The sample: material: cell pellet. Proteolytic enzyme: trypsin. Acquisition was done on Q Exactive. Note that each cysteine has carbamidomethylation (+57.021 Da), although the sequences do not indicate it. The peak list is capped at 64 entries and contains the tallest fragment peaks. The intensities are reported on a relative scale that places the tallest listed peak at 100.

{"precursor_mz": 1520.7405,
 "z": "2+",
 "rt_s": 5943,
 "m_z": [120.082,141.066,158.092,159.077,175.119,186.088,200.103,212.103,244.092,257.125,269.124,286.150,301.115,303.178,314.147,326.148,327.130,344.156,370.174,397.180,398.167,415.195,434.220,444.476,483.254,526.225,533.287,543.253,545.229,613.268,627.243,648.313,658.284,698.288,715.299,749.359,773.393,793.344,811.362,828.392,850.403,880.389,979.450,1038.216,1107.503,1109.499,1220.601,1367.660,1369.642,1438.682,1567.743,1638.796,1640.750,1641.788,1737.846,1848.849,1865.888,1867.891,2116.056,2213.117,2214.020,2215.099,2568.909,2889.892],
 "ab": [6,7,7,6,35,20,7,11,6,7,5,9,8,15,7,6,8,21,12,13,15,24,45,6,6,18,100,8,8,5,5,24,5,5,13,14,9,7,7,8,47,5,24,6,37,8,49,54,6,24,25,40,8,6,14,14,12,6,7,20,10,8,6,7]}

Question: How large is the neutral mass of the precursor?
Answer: Result 3039.466 Da; calc: (m/z − 1.00728) × 2.

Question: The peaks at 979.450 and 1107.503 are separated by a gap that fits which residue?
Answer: Measured gap 128.053 versus residue mass 128.059: a match to glutamine (Q).

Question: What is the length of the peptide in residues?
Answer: It contains 28 residues.

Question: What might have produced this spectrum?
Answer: ASANAQDGISFIQVAEAFLQETTDVMQR, 99%

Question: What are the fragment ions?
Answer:
* 120.082 = immonium F
* 141.066 = b2-H2O
* 158.092 = y1-NH3
* 159.077 = b2
* 175.119 = y1
* 186.088 = internal AN
* 200.103 = internal AQ
* 212.103 = b3-H2O
* 244.092 = internal QD
* 257.125 = internal ANA
* 286.150 = y2-NH3
* 301.115 = internal QDG
* 303.178 = y2
* 314.147 = internal NAQ
* 326.148 = b4-H2O
* 327.130 = b4-NH3
* 344.156 = b4
* 397.180 = b5-H2O
* 398.167 = b5-NH3
* 415.195 = b5
* 434.220 = y3
* 526.225 = b6-NH3
* 533.287 = y4
* 543.253 = b6
* 648.313 = y5
* 658.284 = b7
* 715.299 = b8
* 749.359 = y6
* 811.362 = b9-NH3
* 828.392 = b9
* 850.403 = y7
* 979.450 = y8
* 1107.503 = y9
* 1220.601 = y10
* 1367.660 = y11
* 1438.682 = y12
* 1567.743 = y13
* 1638.796 = y14
* 1737.846 = y15
* 1865.888 = y16
* 2213.117 = y19